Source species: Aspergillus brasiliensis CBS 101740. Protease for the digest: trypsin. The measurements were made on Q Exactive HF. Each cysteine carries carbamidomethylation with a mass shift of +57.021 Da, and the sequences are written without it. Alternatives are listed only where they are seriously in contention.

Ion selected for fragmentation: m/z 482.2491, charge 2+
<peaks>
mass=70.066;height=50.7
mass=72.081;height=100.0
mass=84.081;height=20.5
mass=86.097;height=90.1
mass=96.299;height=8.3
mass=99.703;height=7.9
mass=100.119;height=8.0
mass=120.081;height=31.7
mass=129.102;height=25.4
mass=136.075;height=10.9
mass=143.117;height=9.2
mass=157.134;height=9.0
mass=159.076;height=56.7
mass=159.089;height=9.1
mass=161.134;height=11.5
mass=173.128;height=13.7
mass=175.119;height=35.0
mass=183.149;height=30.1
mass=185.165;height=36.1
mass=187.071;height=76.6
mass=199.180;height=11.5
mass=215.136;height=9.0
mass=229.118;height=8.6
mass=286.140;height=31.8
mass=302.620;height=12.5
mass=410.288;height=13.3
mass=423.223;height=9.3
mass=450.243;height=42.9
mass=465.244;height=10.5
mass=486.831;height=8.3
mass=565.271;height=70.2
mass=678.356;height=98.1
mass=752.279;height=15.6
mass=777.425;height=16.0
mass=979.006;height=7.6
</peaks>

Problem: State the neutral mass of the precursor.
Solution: With 1.00728 as the proton mass, (m/z − 1.00728) × 2 = 962.484 Da.

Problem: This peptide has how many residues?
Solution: The peptide has 8 residues.

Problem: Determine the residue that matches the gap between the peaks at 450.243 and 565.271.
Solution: Spacing 115.028 -> aspartate (D), residue mass 115.027.

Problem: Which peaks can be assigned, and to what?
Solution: 175.119 is y1, 450.243 is y3, 565.271 is y4, 678.356 is y5, 777.425 is y6, 187.071 is b2, 286.140 is b3, 159.076 is a2, 229.118 is ID internal, 72.081 is imm V, 86.097 is imm L/I, 120.081 is imm F

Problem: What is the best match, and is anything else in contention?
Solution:
#1 DAVIDQFR - 0.99

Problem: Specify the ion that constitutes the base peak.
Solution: The ion observed at m/z 72.081 is imm V. It represents the immonium ion of valine.

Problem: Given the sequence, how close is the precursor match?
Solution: From the calculated m/z, 482.2483, an error of +1.6 ppm follows.

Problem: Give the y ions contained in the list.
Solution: y1, y3, y4, y5 and y6.

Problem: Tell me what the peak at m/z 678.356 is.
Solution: The peak at m/z 678.356 is y5: the last 5 residues (IDQFR), charge 1+.